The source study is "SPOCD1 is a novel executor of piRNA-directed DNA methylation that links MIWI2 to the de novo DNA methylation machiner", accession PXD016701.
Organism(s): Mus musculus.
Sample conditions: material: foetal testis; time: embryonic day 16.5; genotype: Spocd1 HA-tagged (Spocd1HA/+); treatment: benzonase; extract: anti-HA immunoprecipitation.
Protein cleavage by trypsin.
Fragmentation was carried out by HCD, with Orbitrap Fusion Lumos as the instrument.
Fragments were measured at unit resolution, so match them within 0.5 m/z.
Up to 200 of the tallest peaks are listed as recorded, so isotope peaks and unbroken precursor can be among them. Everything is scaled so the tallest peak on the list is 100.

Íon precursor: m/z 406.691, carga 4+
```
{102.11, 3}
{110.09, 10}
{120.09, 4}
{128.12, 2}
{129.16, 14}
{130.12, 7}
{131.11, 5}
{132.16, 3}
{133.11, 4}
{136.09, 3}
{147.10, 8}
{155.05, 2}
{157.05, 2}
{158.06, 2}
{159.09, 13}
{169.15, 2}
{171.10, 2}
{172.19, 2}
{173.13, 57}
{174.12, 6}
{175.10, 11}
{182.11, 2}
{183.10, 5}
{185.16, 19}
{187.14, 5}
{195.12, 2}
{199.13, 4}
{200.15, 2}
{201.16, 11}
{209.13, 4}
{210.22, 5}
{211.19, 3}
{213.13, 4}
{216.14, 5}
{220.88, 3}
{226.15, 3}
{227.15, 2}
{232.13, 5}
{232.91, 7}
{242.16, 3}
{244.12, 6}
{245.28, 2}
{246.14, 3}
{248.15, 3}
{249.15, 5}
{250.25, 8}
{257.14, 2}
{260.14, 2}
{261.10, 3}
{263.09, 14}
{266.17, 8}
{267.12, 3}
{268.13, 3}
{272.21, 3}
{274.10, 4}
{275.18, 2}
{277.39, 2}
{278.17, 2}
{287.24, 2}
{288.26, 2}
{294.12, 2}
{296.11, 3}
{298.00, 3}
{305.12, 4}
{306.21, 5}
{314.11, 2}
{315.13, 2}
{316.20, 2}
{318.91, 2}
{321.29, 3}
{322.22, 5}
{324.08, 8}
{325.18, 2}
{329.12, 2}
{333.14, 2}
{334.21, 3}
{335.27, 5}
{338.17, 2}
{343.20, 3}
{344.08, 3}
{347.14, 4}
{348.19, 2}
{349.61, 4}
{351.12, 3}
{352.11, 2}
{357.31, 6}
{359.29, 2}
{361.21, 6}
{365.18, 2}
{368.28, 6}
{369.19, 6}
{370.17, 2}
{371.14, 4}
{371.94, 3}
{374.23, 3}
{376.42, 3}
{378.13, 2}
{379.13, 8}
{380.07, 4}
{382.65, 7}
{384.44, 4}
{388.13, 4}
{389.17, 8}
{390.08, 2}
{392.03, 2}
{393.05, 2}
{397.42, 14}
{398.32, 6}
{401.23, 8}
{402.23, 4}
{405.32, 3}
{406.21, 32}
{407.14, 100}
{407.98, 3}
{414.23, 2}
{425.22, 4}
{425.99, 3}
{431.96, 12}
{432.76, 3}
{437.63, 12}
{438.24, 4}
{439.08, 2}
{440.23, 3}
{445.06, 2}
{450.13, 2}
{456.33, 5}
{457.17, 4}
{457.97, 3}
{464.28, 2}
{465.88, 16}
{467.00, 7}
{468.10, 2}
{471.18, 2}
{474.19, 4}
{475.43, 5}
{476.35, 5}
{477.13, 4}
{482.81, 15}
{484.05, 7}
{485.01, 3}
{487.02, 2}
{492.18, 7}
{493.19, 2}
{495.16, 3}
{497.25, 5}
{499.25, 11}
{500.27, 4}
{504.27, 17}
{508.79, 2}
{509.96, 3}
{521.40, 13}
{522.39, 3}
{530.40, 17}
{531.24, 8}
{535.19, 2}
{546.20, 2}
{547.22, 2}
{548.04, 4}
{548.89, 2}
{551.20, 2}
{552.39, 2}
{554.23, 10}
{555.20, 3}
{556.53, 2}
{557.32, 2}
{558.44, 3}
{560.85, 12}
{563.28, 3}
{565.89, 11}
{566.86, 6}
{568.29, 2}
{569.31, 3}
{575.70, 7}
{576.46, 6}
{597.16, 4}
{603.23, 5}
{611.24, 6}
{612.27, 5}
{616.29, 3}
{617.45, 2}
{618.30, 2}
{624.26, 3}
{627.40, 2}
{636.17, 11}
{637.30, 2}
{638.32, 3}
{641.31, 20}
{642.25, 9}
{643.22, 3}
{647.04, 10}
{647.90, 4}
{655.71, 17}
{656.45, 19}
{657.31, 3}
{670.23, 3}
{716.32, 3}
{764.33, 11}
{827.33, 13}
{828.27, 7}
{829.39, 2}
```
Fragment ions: 175.10 y1 +R, 232.13 y2 +G, 369.19 y3 +H, 185.16 y3²⁺, 440.23 y4 +A, 497.25 y5 +G, 554.23 y6 +G, 641.31 y7 +S, 827.33 y8 +W, 482.81 y9²⁺ +H, 575.70 y11²⁺ +GE, 655.71 y12²⁺ +C[+57.0215], 201.16 b2 +SL, 492.18 b8²⁺, 183.10 b2-H2O, 173.13 a2, 110.09 imm(H), 159.09 imm(W), 555.20 y6 13C, 828.27 y8 13C
Proposed peptide: SLIC[+57.0215]GEHWSGGAHGR, probability 0.99
Modified residues: carbamidomethylation on C4; Cleavages seen: 12 of 14; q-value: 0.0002; Species: Mus musculus; Precursor neutral mass: 1622.735 Da; Residues the ladder does not order: S1-L2, G5-E6